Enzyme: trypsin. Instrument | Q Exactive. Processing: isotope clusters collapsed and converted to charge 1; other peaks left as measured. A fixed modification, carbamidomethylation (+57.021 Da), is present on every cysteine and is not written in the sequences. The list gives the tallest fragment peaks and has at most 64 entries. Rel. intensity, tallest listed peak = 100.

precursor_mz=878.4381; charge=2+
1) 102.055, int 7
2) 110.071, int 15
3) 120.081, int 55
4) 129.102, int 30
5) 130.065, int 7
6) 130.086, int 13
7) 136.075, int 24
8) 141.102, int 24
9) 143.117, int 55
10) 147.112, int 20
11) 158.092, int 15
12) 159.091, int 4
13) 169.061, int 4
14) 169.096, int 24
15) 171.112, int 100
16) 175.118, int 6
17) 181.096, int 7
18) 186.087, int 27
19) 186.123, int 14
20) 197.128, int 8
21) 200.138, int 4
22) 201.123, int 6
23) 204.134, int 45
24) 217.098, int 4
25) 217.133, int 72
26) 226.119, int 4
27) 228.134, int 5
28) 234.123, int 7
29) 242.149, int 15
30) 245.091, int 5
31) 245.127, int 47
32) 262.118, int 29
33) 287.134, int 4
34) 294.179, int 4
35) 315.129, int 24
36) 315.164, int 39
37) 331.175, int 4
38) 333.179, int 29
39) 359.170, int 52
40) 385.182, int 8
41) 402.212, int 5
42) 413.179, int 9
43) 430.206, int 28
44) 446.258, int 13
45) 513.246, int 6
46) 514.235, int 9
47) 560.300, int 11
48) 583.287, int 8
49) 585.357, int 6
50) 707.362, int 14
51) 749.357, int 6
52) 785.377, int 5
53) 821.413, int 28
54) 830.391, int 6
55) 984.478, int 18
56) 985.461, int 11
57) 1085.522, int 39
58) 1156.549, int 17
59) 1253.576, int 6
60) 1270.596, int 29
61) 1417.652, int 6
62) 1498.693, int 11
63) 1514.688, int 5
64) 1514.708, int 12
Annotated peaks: 102.06: immonium E | 120.08: immonium F | 129.10: y1-H2O | 130.09: y1-NH3 | 136.08: immonium Y | 141.10: internal AP-CO | 143.12: a2 | 147.11: y1 | 158.09: internal NA-CO | 169.10: internal AP | 171.11: b2 | 186.09: internal NA | 186.12: y2-H2O | 200.14: internal NI-CO | 204.13: y2 | 217.13: internal PF-CO | 228.13: internal NI | 234.12: internal FN-CO | 242.15: b3 | 245.13: internal PF | 262.12: internal FN | 287.13: internal NAT | 315.16: y3-H2O | 333.18: y3 | 359.17: internal PFN | 430.21: internal APFN | 446.26: y4 | 560.30: y5 | 583.29: b6-NH3 | 707.36: y6 | 749.36: y13-NH3 2+ | 821.41: y7 | 984.48: y8 | 1085.52: y9 | 1156.55: y10 | 1253.58: y11-NH3 | 1270.60: y11 | 1417.65: y12 | 1514.71: y13
Likeliest peptide: AVAPFNATYNFNIEGK
Match probability: 99%
Modifications: none
Formula: C81H118N20O24
Share of listed intensity explained: 84%
Precursor neutral mass: 1754.862 Da
Termini: one end was not made by the enzyme
Stretches of unproven order: A1-V2